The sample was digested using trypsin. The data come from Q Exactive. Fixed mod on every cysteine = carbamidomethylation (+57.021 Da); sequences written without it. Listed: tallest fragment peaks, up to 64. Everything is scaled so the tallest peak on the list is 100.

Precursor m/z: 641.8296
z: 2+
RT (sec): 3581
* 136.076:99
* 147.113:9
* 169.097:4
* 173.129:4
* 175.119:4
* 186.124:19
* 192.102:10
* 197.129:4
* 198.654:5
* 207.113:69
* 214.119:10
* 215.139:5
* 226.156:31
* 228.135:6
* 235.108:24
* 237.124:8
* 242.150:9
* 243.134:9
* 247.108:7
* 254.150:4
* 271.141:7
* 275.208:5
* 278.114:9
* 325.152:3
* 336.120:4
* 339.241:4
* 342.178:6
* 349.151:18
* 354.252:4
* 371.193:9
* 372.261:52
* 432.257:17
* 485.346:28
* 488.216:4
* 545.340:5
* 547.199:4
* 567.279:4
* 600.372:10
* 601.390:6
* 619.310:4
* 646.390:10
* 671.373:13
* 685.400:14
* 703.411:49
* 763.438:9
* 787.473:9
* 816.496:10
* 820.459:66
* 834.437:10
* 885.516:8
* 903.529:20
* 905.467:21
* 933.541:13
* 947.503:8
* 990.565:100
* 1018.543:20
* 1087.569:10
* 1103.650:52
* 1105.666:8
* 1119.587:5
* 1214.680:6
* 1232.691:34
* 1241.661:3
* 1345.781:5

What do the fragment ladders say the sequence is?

Given a precursor m/z of 641.8296 and a charge of 2+, the neutral mass equals 1281.645 Da.

y series (read from the C-terminus; start 19.018, water plus a proton):
y1 147.113: +128.095 = K
y? 601.390: +454.277 = an unassigned stretch
y? 787.473: +186.083 = W
y? 947.503: +160.030 = C(+57.02)
y? 1018.543: +71.040 = A
y? 1119.587: +101.044 = T
MH+ minus the last y ion: 163.06 = Y

Putting the steps together: YTACW[gap 454.277]K. This is not a full sequence.

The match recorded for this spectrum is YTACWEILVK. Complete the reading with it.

EILV accounts for the 454.277 gap (calc. 454.279).
The peptide's calculated mass is 1281.643 Da.

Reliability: 99%
Explained peaks: imm. Y at 136.076, y_1 at 147.113, a_2 at 237.124, b_2-H2O at 247.108, y_5 at 601.390, y_6 at 787.473, y_7 at 947.503, y_8 at 1018.543, y_9 at 1119.587
Probably co-isolated: AYNVGALELGLGYDLPKK, 3+, precursor 641.02. Ions: b_2 at 235.108, y_2 at 275.208, b_3 at 349.151, y_3 at 372.261, y_4 at 485.346, y_5 at 600.372, y_6 at 763.438, y_7 at 820.459, y_8 at 933.541, y_9 at 990.565, y_10 at 1103.650, y_11 at 1232.691, y_12 at 1345.781